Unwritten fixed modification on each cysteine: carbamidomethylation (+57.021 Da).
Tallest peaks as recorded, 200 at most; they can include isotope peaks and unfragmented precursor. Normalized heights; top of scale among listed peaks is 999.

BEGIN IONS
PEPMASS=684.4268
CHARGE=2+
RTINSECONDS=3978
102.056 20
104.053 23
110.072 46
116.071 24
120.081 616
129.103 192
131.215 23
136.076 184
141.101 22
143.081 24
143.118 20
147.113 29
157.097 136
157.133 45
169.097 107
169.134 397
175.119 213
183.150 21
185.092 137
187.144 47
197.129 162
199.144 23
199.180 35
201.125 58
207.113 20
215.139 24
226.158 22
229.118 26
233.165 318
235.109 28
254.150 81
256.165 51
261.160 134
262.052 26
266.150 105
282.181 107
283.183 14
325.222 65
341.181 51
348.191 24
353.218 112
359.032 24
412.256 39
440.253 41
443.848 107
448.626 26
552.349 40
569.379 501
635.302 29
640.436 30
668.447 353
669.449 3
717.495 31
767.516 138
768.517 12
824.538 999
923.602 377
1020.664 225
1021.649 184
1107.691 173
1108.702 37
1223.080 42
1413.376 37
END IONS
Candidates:
1. IFSPVGVVPAIIR 99%
Modified residues: none | Formula: C66H110N16O15 | Calculated mass: 1366.8337 Da | Precursor mass error: +3.9 ppm | Protein match: ABC transmembrane type-1 domain-containing protein (HMPREF9195_01392, A0AA87NLK9) | Observed mass: 1366.839 Da | Stretches of unproven order: I1-F2, P9-I12
Fragment matches: 175.119 = y1, 569.379 = y5, 668.447 = y6, 767.516 = y7, 824.538 = y8, 923.602 = y9, 1020.664 = y10, 1107.691 = y11, 261.160 = b2, 348.191 = b3, 552.349 = y5-NH3, 233.165 = a2, 129.103 = VG-CO internal, 141.101 = PA-CO internal, 157.097 = VG internal, 169.097 = PA internal, 169.134 = PV-CO internal, 185.092 = SP internal, 197.129 = PV internal, 199.144 = VV internal, 207.113 = FS-CO internal, 235.109 = FS internal, 254.150 = PVG internal, 256.165 = VGV internal, 282.181 = PAI internal, 341.181 = SPVG internal, 353.218 = PVGV internal, 120.081 = imm(F), 283.183 = PAI internal isotope, 669.449 = y6 isotope, 768.517 = y7 isotope, 1108.702 = y11 isotope

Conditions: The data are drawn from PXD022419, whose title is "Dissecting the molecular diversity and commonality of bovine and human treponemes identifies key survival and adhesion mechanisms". Recorded for this sample: material: cell pellet. Proteins were digested with trypsin. The experiment used Q Exactive as its mass spectrometer.